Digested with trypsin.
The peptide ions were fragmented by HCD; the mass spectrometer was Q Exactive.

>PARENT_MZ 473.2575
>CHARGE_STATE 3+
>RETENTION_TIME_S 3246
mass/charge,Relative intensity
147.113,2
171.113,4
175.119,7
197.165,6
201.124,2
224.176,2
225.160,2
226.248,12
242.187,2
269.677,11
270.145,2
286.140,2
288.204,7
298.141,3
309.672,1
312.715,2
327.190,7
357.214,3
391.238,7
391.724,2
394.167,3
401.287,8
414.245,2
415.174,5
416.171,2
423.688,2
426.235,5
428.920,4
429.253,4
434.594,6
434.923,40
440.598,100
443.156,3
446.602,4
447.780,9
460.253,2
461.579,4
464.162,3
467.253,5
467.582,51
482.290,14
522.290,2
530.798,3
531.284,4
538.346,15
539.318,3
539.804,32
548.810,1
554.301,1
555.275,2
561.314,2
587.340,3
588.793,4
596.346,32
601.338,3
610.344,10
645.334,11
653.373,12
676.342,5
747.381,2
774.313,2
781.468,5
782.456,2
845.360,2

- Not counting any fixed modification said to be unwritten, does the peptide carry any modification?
  Yes. To report: phosphorylation on S4.

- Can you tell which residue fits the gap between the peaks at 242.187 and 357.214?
  Peak-to-peak difference 115.027; matches aspartate (D), residue mass 115.027.

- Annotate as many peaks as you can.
  175.119 -> y1; 224.176 -> b2-H2O; 225.160 -> b2-NH3; 242.187 -> b2; 269.677 -> y4 2+; 288.204 -> y2; 327.190 -> y5 2+; 357.214 -> b3; 391.238 -> y6 2+; 391.724 -> b7-H3PO4 2+; 401.287 -> y3; 426.235 -> b4-H3PO4; 440.598 -> p-H3PO4 3+; 447.780 -> y7 2+; 460.253 -> b8-H3PO4 2+; 467.253 -> p-H2O 3+; 467.582 -> p-NH3 3+; 482.290 -> y8-H3PO4 2+; 531.284 -> y8 2+; 538.346 -> y4; 539.318 -> b5-H3PO4; 539.804 -> y9-H3PO4 2+; 588.793 -> y9 2+; 596.346 -> y10-H3PO4 2+; 645.334 -> y10 2+; 653.373 -> y5; 747.381 -> b6-H2O; 781.468 -> y6

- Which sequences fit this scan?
  KLDS[Phospho]IKDHLLR
Confidence in the match: 0.99
Other possibilities: -

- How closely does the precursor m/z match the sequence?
  Theoretical m/z 473.2569; mass error +1.2 ppm.